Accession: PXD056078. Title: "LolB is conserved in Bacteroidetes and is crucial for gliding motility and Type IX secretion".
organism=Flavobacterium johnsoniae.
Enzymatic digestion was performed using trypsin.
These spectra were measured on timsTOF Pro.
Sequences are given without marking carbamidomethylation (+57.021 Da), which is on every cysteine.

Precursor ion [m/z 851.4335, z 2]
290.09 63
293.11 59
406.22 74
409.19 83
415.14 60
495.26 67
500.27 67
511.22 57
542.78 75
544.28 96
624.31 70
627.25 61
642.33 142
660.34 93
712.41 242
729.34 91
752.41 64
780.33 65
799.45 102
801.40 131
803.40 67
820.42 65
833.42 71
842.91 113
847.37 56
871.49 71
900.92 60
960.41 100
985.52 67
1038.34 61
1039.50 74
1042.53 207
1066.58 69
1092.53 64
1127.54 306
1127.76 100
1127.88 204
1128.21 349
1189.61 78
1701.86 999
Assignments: y7+ (712.41), y8+ +S (799.45), y10+ +N(deam)A (985.52), y11+ +G (1042.53), y12+ +F (1189.61), b7+ (660.34), b6-H2O+ (495.26), b7-H2O+ (642.33), p-NH3++ (842.91), p+ (1701.86)
ID: GPSSALFGN(deam)ASPGGVLNR, probability 85%
Modified residues: deamidation on N9 | Molecular formula: C73H116N22O25 | Bonds covered: 5 of 17 | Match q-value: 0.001 | Precursor neutral mass: 1700.852 Da | Residues whose order the peaks leave open: G1-L6, N9-A10, P12-R18